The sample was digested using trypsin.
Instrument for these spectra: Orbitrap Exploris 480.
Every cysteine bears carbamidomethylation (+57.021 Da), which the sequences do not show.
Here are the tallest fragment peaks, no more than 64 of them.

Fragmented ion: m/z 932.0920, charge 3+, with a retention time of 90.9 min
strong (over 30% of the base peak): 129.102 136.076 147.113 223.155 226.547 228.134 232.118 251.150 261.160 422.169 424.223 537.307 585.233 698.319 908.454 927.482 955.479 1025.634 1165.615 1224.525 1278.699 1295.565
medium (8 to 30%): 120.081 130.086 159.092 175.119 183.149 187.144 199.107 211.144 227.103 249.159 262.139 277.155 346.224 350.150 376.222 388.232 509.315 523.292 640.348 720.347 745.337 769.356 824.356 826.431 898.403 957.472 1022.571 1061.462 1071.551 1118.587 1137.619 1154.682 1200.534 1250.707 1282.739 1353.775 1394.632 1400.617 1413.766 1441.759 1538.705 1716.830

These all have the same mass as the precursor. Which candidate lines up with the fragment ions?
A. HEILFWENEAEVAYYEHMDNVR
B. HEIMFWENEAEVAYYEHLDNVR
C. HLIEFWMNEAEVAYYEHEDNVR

Option C: HLIEFWMNEAEVAYYEHEDNVR. Tally of matched b and y ions: 5 for A, 2 for B and 14 for C.

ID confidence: very strong, 99%
Peak annotations: 120.081 [F immonium]; 136.076 [Y immonium]; 159.092 [W immonium]; 175.119 [y1]; 223.155 [a2]; 251.150 [b2]; 346.224 [b3-18]; 388.232 [y3]; 640.348 [b5]; 769.356 [y6]; 826.431 [b6]; 898.403 [y7]; 957.472 [b7]; 1061.462 [y8]; 1200.534 [b9]; 1224.525 [y9]; 1295.565 [y10]; 1394.632 [y11]; 1400.617 [b11]